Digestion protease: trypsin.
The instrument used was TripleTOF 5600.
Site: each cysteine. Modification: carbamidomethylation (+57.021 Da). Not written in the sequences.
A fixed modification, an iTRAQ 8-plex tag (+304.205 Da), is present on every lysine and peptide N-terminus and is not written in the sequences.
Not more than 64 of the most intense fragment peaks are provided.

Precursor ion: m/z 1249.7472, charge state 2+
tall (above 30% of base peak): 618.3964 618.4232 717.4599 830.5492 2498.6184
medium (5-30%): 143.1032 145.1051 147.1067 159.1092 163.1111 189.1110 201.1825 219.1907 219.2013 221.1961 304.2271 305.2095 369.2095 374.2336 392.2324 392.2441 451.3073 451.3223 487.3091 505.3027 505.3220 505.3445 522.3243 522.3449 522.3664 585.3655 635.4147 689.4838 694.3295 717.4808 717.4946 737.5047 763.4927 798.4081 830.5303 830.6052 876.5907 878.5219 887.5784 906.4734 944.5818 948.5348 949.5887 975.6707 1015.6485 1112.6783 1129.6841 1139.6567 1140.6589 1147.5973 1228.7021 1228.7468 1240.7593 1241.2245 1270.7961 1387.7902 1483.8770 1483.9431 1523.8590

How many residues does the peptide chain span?
Its length is 20 residues.

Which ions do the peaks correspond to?
* 451.3223 = y1+ +K
* 522.3449 = y2+ +A
* 763.4927 = y4+ +QL
* 876.5907 = y5+ +I
* 1270.7961 = y9+
* 1483.8770 = y12+ +GGV
* 392.2441 = b1+ +S
* 505.3220 = b2+ +I
* 618.4232 = b3+ +L
* 717.4808 = b4+ +V
* 830.5492 = b5+ +L
* 887.5784 = b6+ +G
* 1015.6485 = b8+ +GA
* 1129.6841 = b10+ +GG
* 1228.7468 = b11+ +V
* 1523.8590 = b14+ +GTH
* 487.3091 = b2-H2O+
* 689.4838 = a4+
* 1240.7593 = parent-H2O++
* 1241.2245 = parent-NH3++
* 305.2095 = whole tag

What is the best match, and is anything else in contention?
SILVLGGAGGVGTHVIQLAK
Confidence: very high

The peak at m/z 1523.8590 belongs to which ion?
That peak, m/z 1523.8590, is b14+: the first 14 residues (SILVLGGAGGVGTH), charge 1+.